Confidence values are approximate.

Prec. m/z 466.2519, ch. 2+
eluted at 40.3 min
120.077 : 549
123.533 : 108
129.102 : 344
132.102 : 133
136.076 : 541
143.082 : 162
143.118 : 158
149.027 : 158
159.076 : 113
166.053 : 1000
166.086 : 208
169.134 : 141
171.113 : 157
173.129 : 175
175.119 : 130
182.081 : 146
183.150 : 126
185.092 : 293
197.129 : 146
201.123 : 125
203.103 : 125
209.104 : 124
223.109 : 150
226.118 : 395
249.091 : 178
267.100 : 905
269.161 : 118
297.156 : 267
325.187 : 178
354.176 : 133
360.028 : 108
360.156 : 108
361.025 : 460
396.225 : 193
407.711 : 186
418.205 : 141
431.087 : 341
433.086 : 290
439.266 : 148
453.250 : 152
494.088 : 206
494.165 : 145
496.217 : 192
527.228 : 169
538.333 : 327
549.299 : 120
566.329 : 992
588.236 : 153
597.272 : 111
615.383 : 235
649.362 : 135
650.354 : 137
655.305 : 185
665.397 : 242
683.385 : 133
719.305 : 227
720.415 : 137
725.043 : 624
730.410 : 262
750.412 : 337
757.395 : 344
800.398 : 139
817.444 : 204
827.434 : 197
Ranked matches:
#1 VPQAGLVTM[+15.9949] (prob. 0.99)
Theoretical neutral mass: 930.4845 Da; Precursor mass error: +5.1 ppm; Share of listed intensity explained: 33%; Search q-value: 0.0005; Observed mass: 930.489 Da; Order not fixed by the main ion series: V1-P2
Fragment ions: 166.05 = y1, 169.13 = a2, 197.13 = b2, 203.10 = y2-CH4SO, 249.09 = y2-H2O, 267.10 = y2, 297.16 = int PQA, 325.19 = b3, 354.18 = int PQAG, 396.23 = b4, 453.25 = b5, 538.33 = a6, 549.30 = b6-NH3, 566.33 = b6, 665.40 = b7

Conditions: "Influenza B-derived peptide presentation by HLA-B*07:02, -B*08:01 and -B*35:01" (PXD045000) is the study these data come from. The material is from Homo sapiens. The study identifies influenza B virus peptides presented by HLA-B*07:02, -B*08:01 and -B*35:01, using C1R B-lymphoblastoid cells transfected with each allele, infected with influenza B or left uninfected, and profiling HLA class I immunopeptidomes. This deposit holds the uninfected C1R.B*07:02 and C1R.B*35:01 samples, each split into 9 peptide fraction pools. No protease digestion was performed before the peptides were measured. Instrument used: Q Exactive.